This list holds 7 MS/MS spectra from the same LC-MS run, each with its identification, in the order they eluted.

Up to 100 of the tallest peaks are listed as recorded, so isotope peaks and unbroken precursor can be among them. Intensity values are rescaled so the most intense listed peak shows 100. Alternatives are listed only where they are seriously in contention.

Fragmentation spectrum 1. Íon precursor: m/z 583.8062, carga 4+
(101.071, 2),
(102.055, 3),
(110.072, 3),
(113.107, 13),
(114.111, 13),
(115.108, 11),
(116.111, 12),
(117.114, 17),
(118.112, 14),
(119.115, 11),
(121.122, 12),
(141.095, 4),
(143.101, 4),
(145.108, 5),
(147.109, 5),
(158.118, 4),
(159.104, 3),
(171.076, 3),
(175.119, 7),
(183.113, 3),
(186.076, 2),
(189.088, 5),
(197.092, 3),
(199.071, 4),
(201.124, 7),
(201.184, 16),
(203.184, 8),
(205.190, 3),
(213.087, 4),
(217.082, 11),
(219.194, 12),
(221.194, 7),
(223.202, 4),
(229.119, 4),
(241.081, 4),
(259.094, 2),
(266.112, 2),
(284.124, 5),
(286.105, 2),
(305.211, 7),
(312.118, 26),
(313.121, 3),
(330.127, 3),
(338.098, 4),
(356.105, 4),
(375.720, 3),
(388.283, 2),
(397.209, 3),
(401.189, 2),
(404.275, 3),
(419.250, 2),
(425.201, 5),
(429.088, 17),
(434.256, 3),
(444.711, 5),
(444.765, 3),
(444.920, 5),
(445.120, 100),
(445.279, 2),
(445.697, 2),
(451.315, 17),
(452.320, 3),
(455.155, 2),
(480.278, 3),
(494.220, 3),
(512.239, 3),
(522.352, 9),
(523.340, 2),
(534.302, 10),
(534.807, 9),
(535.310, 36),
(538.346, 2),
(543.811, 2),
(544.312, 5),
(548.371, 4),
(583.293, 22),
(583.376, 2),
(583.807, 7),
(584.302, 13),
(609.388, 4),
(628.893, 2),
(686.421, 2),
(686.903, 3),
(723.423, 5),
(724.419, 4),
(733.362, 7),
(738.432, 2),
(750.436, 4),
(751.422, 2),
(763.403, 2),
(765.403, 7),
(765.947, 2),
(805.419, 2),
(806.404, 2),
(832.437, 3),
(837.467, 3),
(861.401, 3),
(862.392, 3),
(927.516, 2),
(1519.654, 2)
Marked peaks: 312.118 (b(3)-18); 117.114 (reporter ion); 451.315 (y(1)); 118.112 (reporter ion); 113.107 (reporter ion); 114.111 (reporter ion); 121.122 (reporter ion); 116.111 (reporter ion); 115.108 (reporter ion); 119.115 (reporter ion); 522.352 (y(2)); 583.807 (precursor(4+)); 305.211 (tag ion); 425.201 (b(4)-18); 723.423 (y(4)); 609.388 (y(3)); 750.436 (y(9)(2+)); 724.419 (y(4) iso1); 452.320 (y(1) iso1); 837.467 (y(11)(2+)); 313.121 (b(3)-18 iso1); 330.127 (b(3)); 197.092 (b(2)-18); 512.239 (b(5)-18); 862.392 (b(14)(2+)); 102.055 (imm(E)); 805.419 (b(13)(2+)); 686.421 (y(7)(2+)); 628.893 (y(6)(2+))
Possible sequences:
1. (ac)-ATDISESSGADTK(itraq8)NSAK(itraq8) [almost certain]
Formula: C82[13C]14H162N26[15N]2O38; Cleavages seen: 9 of 16; Precursor neutral mass: 2331.196 Da

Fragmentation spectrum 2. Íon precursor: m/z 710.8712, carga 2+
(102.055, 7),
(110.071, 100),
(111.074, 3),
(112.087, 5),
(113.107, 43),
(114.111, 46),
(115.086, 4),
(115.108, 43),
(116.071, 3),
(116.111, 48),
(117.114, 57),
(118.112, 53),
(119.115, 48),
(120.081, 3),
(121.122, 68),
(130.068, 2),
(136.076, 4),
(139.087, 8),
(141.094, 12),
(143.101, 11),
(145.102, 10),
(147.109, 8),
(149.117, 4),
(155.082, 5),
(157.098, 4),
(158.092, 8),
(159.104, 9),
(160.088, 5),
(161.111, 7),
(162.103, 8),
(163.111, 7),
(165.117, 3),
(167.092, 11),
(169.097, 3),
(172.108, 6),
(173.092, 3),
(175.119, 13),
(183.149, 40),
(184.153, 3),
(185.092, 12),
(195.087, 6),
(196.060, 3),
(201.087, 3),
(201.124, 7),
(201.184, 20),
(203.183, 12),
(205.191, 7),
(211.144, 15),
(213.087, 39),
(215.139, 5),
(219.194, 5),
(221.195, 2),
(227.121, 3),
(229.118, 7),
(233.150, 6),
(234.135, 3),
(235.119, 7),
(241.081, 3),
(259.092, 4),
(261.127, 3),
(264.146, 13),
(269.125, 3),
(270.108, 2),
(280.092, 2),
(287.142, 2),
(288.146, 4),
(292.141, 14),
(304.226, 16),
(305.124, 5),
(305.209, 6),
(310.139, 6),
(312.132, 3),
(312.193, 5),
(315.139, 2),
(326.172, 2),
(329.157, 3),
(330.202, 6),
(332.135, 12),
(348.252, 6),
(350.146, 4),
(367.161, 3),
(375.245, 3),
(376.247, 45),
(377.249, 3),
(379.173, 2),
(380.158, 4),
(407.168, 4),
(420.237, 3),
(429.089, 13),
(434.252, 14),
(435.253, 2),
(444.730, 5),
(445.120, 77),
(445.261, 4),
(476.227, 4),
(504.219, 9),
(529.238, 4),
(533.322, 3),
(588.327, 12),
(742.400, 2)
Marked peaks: 110.071 (imm(H)); 121.122 (reporter ion); 117.114 (reporter ion); 118.112 (reporter ion); 119.115 (reporter ion); 116.111 (reporter ion); 114.111 (reporter ion); 376.247 (b(1)); 115.108 (reporter ion); 113.107 (reporter ion); 292.141 (PGH internal); 588.327 (b(3)); 504.219 (PDPGH internal); 102.055 (y(1)-18); 348.252 (a(1)); 310.139 (PDP internal); 330.202 (y(3)); 305.209 (tag ion); 233.150 (y(2)); 312.193 (y(3)-18); 215.139 (y(2)-18); 350.146 (HPD internal); 407.168 (DPGH internal); 377.249 (b(1) iso1); 111.074 (imm(H) iso1); 367.161 (PDPG internal); 742.400 (b(5)); 270.108 (DPG internal); 326.172 (DPL internal)
Possible sequences:
1. (itraq8)-APDPGHPDPLT [almost certain]
Formula: C56[13C]7H97N16[15N]O20; Cleavages seen: 5 of 10; Precursor neutral mass: 1419.728 Da

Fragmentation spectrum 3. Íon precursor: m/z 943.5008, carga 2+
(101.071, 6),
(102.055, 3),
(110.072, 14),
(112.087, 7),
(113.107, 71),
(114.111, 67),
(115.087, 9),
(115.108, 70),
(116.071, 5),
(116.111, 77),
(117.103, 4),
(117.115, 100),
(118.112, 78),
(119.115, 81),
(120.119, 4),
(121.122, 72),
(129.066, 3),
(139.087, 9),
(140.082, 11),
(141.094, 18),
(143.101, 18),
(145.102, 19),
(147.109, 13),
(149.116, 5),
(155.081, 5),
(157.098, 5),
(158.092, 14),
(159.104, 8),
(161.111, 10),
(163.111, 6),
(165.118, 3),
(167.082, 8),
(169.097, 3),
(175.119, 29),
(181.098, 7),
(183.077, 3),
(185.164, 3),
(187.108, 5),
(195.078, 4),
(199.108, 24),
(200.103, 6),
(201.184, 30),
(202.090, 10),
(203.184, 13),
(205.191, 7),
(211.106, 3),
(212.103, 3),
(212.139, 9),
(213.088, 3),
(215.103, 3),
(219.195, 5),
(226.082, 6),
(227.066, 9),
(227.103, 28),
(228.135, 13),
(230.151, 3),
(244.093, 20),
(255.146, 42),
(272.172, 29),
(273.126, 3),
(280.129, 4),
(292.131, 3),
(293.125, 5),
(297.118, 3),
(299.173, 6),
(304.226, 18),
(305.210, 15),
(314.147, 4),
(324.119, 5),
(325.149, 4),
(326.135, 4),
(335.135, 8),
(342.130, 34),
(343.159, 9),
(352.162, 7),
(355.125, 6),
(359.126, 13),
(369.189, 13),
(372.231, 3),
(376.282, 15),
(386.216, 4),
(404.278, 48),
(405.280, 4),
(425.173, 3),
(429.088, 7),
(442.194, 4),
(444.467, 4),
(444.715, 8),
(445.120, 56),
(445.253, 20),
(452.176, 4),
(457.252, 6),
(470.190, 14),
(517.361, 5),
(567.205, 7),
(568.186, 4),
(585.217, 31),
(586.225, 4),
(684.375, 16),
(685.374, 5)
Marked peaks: 117.115 (reporter ion); 119.115 (reporter ion); 118.112 (reporter ion); 116.111 (reporter ion); 121.122 (reporter ion); 113.107 (reporter ion); 115.108 (reporter ion); 114.111 (reporter ion); 404.278 (b(1)); 255.146 (y(2)-17); 342.130 (PED internal); 585.217 (PEDQD internal); 272.172 (y(2)); 175.119 (y(1)); 684.375 (y(6)); 376.282 (a(1)); 305.210 (tag ion); 158.092 (y(1)-17); 470.190 (PEDQ internal); 369.189 (y(3)-17); 359.126 (DQD internal); 343.159 (QDV internal); 112.087 (imm(R-17)); 299.173 (VQA internal); 101.071 (imm(Q)); 457.252 (y(4)); 517.361 (b(2)); 324.119 (PED-18 internal); 685.374 (y(6) iso1); 405.280 (b(1) iso1); 314.147 (QAN internal); 586.225 (PEDQD internal iso1); 386.216 (y(3)); 120.119 (reporter ion); 117.103 (reporter ion); 102.055 (imm(E))
Possible sequences:
1. (itraq8)-VLTPEDQDVQANPR [almost certain]
Formula: C73[13C]7H132N23[15N]O28; Cleavages seen: 7 of 13; Precursor neutral mass: 1884.987 Da

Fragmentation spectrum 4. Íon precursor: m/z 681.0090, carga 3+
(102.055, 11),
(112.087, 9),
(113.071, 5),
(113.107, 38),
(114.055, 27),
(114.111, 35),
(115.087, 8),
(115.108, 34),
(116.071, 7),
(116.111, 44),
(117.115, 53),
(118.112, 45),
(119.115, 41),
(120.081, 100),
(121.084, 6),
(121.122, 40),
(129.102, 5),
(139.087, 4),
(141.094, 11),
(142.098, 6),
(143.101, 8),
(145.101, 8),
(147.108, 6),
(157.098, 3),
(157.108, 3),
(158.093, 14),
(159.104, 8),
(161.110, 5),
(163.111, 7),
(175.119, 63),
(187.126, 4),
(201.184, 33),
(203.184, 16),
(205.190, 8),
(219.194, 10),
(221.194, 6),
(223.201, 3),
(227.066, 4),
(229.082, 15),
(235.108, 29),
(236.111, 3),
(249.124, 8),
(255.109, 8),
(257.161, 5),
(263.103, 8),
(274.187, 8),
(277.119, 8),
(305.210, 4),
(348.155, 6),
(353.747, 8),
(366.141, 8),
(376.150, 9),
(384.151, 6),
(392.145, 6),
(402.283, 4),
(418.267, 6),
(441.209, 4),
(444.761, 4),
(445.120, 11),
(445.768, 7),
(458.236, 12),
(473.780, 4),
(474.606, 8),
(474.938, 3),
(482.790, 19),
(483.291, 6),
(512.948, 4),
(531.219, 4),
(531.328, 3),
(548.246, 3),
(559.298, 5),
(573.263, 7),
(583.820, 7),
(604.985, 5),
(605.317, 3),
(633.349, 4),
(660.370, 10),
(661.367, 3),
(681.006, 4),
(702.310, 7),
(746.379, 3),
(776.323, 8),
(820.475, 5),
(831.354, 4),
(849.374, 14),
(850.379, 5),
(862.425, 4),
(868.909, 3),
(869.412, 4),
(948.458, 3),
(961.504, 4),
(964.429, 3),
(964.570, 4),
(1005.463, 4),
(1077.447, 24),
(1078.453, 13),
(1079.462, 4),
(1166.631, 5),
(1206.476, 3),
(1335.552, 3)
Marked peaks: 175.119 (y(1)); 117.115 (reporter ion); 118.112 (reporter ion); 116.111 (reporter ion); 119.115 (reporter ion); 121.122 (reporter ion); 113.107 (reporter ion); 114.111 (reporter ion); 115.108 (reporter ion); 1077.447 (b(9)); 482.790 (y(5)(2+)); 229.082 (b(2)); 158.093 (y(1)-17); 1078.453 (b(9) iso1); 458.236 (DRVS internal); 102.055 (imm(E)); 376.150 (b(3)); 112.087 (imm(R-17)); 353.747 (y(3)(2+)); 776.323 (b(6)); 274.187 (y(2)); 583.820 (y(7)(2+)); 418.267 (y(4)(2+)); 483.291 (y(5)(2+) iso1); 348.155 (a(3)); 392.145 (DFE internal); 257.161 (y(2)-17); 1166.631 (y(7)); 604.985 (y(12)(3+)); 681.006 (precursor(3+)); 964.570 (y(5)); 305.210 (tag ion); 1079.462 (b(9) iso2); 473.780 (y(5)-18(2+)); 633.349 (y(8)(2+)); 548.246 (FEDR internal); 157.108 (y(1)-18); 605.317 (y(12)(3+) iso1)
Possible sequences:
1. (ac)-ADFEDRVSDEEK(itraq8)VR [almost certain]
Formula: C79[13C]7H137N24[15N]O32; Cleavages seen: 9 of 13; Precursor neutral mass: 2040.005 Da

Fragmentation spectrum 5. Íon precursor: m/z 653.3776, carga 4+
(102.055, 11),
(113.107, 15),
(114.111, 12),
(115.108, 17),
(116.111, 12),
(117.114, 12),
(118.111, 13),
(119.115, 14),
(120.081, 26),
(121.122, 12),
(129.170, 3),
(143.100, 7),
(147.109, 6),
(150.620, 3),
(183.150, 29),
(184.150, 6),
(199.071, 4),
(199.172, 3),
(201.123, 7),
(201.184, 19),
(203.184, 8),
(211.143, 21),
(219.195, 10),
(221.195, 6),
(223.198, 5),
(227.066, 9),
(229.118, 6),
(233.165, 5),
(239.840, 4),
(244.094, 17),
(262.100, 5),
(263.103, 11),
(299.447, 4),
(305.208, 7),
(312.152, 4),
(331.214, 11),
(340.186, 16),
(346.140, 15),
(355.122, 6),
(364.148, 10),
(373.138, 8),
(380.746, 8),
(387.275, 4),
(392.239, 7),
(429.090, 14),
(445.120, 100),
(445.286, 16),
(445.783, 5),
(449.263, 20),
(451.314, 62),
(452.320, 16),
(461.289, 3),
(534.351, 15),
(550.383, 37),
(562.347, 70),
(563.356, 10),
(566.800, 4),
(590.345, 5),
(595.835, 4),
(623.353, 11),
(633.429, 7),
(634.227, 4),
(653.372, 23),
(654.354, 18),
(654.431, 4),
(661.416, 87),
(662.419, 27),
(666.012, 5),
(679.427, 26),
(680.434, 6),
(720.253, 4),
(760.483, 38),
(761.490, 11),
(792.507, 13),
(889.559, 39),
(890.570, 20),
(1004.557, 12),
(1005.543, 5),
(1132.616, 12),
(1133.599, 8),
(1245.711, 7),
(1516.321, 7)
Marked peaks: 661.416 (b(4)); 562.347 (b(3)); 451.314 (y(1)); 760.483 (b(5)); 550.383 (y(2)); 183.150 (LP-28 internal); 662.419 (b(4) iso1); 679.427 (y(3)); 653.372 (precursor(4+)); 211.143 (LP internal); 449.263 (b(2)); 115.108 (reporter ion); 244.094 (DQ internal); 445.286 (y(5)(2+)); 340.186 (PLE internal); 452.320 (y(1) iso1); 346.140 (FDT-18 internal); 113.107 (reporter ion); 534.351 (a(3)); 119.115 (reporter ion); 792.507 (y(4)); 118.111 (reporter ion); 116.111 (reporter ion); 117.114 (reporter ion); 114.111 (reporter ion); 121.122 (reporter ion); 1132.616 (b(8)); 1004.557 (b(7)); 331.214 (y(3)-18(2+)); 102.055 (imm(E)); 761.490 (b(5) iso1); 263.103 (FD internal); 563.356 (b(3) iso1); 364.148 (FDT internal); 373.138 (EDQ internal); 633.429 (a(4)); 201.123 (VE-28 internal); 392.239 (b(1)); 1245.711 (b(9)); 305.208 (tag ion); 355.122 (EDQ-18 internal); 229.118 (VE internal); 680.434 (y(3) iso1); 184.150 (LP-28 internal iso1); 445.783 (y(5)(2+) iso1)
Possible sequences:
1. (itraq8)-SGLVVEDQLFDTLPLEVK(itraq8) [almost certain]
Formula: C105[13C]14H196N26[15N]2O36; Cleavages seen: 13 of 17; Precursor neutral mass: 2609.481 Da

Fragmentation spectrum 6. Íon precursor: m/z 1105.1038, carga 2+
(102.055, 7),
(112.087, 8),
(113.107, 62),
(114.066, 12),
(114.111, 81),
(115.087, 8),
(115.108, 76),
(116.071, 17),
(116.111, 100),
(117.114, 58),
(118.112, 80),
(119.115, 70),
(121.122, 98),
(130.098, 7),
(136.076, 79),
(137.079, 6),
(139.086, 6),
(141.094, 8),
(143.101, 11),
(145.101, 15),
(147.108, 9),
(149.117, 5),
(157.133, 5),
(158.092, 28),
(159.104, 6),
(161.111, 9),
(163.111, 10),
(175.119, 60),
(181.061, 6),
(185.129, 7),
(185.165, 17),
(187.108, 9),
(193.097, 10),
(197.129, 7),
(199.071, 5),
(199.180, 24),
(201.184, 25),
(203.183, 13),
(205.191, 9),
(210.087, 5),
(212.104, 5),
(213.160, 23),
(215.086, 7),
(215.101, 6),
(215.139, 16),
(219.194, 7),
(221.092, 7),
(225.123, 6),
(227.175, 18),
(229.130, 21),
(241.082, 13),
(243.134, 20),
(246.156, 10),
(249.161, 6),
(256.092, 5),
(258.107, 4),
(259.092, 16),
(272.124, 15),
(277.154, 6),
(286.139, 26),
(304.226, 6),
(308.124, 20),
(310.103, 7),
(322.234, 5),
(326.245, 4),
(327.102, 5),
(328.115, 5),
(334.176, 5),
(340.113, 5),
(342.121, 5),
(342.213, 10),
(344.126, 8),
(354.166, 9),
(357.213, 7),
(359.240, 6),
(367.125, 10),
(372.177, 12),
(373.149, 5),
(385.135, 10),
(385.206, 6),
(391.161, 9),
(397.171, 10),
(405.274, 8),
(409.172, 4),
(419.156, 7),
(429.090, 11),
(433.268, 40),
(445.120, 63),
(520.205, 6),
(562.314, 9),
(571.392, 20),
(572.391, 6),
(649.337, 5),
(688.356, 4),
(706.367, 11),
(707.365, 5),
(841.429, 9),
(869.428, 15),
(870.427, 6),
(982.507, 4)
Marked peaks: 116.111 (reporter ion); 121.122 (reporter ion); 114.111 (reporter ion); 118.112 (reporter ion); 136.076 (imm(Y)); 115.108 (reporter ion); 119.115 (reporter ion); 113.107 (reporter ion); 175.119 (y(1)); 117.114 (reporter ion); 433.268 (b(1)); 158.092 (y(1)-17); 286.139 (IGD internal); 229.130 (y(2)-17); 571.392 (y(5)); 308.124 (SGY internal); 272.124 (GDV internal); 869.428 (b(5)); 372.177 (IEE internal); 706.367 (b(4)); 342.213 (y(3)-17); 246.156 (y(2)); 562.314 (b(2)); 841.429 (a(5)); 354.166 (IEE-18 internal); 405.274 (a(1)); 112.087 (imm(R-17)); 102.055 (imm(E)); 572.391 (y(5) iso1); 385.206 (IGDV internal); 137.079 (imm(Y) iso1); 359.240 (y(3)); 870.427 (b(5) iso1); 649.337 (b(3)); 334.176 (GYL internal); 707.365 (b(4) iso1); 326.245 (VLL internal); 982.507 (b(6)); 688.356 (b(4)-18)
Possible sequences:
1. (itraq8)-QESGYLIEEIGDVLLAR [almost certain]
Formula: C91[13C]7H161N24[15N]O32; Cleavages seen: 10 of 16; Precursor neutral mass: 2208.193 Da

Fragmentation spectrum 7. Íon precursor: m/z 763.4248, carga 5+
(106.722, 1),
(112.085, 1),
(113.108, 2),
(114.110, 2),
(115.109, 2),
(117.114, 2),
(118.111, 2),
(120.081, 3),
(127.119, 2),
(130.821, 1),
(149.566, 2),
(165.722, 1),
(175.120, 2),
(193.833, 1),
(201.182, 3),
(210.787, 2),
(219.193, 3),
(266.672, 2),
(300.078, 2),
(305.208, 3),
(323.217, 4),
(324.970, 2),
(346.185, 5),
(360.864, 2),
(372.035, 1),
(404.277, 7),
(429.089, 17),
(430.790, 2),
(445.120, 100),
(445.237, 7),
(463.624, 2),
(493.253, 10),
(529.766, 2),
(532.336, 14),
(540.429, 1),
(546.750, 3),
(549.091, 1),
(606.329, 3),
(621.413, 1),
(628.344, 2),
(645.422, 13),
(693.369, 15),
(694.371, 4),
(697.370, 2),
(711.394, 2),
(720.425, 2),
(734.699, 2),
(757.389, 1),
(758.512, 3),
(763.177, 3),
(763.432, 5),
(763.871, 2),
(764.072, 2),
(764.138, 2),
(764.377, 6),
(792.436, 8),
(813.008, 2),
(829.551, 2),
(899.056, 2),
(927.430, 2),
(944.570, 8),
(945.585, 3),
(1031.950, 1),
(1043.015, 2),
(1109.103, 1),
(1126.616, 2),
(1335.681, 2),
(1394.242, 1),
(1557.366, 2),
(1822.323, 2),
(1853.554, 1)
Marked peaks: 693.369 (y(6)); 532.336 (b(2)); 645.422 (b(3)); 493.253 (y(4)); 944.570 (b(6)); 792.436 (y(7)); 404.277 (b(1)); 346.185 (y(3)); 763.432 (precursor(5+)); 694.371 (y(6) iso1); 606.329 (y(5)); 305.208 (tag ion); 758.512 (b(4)); 945.585 (b(6) iso1); 114.110 (reporter ion); 175.120 (y(1)); 117.114 (reporter ion); 1335.681 (y(12)); 1126.616 (b(16)(2+)); 118.111 (reporter ion); 829.551 (b(5)); 113.108 (reporter ion); 115.109 (reporter ion); 720.425 (GK(itraq8)ET internal); 112.085 (imm(R-17))
Possible sequences:
1. (itraq8)-VQLLADPTGAFGK(itraq8)ETDLLLDDSLVSLFGNR [highly likely]
Formula: C157[13C]14H278N42[15N]2O53; Cleavages seen: 14 of 29; Precursor neutral mass: 3812.088 Da

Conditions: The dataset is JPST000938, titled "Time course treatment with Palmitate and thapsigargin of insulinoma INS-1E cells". This one is from Rattus rattus. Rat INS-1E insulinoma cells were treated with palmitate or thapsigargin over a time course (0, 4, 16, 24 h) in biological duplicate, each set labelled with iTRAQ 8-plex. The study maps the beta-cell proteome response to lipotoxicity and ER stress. Experimental condition: material: INS-1E insulinoma cells; strain: INS-1E. Digestion: trypsin. Mass spectrometer LTQ Orbitrap Velos, fragmentation HCD.